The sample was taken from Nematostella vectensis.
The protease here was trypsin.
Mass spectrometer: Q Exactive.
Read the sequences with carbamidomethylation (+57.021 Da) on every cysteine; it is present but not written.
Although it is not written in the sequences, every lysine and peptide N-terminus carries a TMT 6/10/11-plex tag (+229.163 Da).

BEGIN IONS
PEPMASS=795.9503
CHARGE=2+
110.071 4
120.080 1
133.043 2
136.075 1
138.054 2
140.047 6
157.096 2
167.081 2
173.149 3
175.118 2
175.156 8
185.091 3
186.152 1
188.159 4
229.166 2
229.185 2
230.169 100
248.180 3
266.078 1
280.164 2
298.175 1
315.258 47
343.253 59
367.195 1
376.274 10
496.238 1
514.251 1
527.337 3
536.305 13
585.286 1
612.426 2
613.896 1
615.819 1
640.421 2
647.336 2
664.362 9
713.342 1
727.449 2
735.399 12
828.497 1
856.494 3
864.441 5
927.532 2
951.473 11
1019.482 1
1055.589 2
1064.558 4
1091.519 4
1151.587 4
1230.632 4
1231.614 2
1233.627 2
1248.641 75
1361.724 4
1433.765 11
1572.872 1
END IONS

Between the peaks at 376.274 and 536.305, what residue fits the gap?
The distance between the peaks is 160.031, which fits the residue mass of cysteine (C) with carbamidomethylation, 160.031.

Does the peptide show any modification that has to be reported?
The answer is no.

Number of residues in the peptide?
10 amino acid residues.

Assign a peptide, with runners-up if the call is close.
IPSLSEAQCK (99%)

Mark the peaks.
imm. C(cam) (133.043); int(PS-CO) (157.096); int(PS-H2O) (167.081); int(PS) (185.091); whole tag (230.169); int(PSL-H2O) (280.164); int(PSL) (298.175); a1 (315.258); b1 (343.253); y1 (376.274); int(PSLSE) (514.251); b3 (527.337); y2 (536.305); int(PSLSEA) (585.286); a4 (612.426); y9-H2O^2 (615.819); b4 (640.421); y3-NH3 (647.336); y3 (664.362); b5 (727.449); y4 (735.399); a6 (828.497); b6 (856.494); y5 (864.441); b7 (927.532); y6 (951.473); b8 (1055.589); y7 (1064.558); y8 (1151.587); y9-H2O (1230.632); y9-NH3 (1231.614); y9 (1248.641)

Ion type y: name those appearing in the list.
y1, y2, y3, y4, y5, y6, y7, y8 and y9.

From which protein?
Trypsin-containing gene product B (trypsinB, A0A1T4JH32), residues 254 to 263; it is shared, with other genes numbering 1.